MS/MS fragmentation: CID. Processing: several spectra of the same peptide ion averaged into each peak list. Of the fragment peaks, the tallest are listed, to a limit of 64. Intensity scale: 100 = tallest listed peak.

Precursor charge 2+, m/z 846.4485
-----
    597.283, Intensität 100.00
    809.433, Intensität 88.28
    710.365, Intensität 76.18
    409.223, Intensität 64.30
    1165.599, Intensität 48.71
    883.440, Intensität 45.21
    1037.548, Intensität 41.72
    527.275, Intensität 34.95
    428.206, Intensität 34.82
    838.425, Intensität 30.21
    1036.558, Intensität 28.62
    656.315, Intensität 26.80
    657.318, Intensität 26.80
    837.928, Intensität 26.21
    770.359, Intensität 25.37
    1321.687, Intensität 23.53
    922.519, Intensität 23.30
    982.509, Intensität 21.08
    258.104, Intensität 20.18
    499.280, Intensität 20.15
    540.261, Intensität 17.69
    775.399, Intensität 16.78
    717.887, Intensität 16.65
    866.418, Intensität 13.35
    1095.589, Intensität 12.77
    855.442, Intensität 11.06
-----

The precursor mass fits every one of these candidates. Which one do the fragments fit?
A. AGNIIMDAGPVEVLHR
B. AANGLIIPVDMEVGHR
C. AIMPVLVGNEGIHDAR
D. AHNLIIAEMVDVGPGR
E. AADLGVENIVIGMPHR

Choice E (AADLGVENIVIGMPHR). Matched ions (b and y): 0 for A, 2 for B, 0 for C, 0 for D and 19 for E.

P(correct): 99%
Labelled peaks:
y3	409.223
y4	540.261
y5	597.283
y6	710.365
y7	809.433
y8	922.519
y9	1036.558
y10	1165.599
y12	1321.687
y13^2	717.887
y14^2	775.399
b3	258.104
b5	428.206
b6	527.275
b7	656.315
b8	770.359
b9	883.440
b10	982.509
b11	1095.589
b9-17	866.418
a6	499.280
a9	855.442
parent-17^2	837.928
parent-17^2 iso1	838.425